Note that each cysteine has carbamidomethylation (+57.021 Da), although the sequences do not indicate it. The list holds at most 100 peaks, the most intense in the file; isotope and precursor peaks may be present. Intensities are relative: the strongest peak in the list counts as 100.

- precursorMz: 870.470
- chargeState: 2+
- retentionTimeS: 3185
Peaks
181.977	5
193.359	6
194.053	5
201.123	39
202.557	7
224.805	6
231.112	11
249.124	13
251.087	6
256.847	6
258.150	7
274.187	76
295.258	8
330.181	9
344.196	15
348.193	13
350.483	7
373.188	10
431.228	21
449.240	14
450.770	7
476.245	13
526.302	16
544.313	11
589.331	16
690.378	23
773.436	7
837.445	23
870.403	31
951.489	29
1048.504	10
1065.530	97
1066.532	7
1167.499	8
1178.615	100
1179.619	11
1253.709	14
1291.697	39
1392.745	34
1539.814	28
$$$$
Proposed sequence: TVFTLLNNFTLSDVR
Reliability: 99%
Modified residues: none; Chemical formula: C79H126N20O24; Calculated mass: 1738.9254 Da; Backbone bonds with an ion: 11 of 14; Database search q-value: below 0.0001; Protein match: Saccharopine dehydrogenase NADP binding domain-containing protein (CTHT_0026100, G0S6A9); Species: Chaetomium thermophilum; Order taken from the database: T1-V2, S12-D13, V14-R15
Peak labels:
274.187  y2
476.245  y4
589.331  y5
690.378  y6
837.445  y7
951.489  y8
1065.530  y9
1178.615  y10
1291.697  y11
1392.745  y12
1539.814  y13
201.123  b2
348.193  b3
449.240  b4
1048.504  y9-NH3
330.181  b3-H2O
431.228  b4-H2O
544.313  b5-H2O
231.112  FT-H2O internal
249.124  FT internal
1066.532  y9 M+1
1179.619  y10 M+1

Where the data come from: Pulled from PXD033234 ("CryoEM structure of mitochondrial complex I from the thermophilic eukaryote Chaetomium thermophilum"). The sample was taken from Thermochaetoides thermophila. Experimental condition: material: purified mitochondrial complex I. The peptides come from proteins digested with trypsin. Instrument = Orbitrap Fusion Lumos; fragmentation = HCD.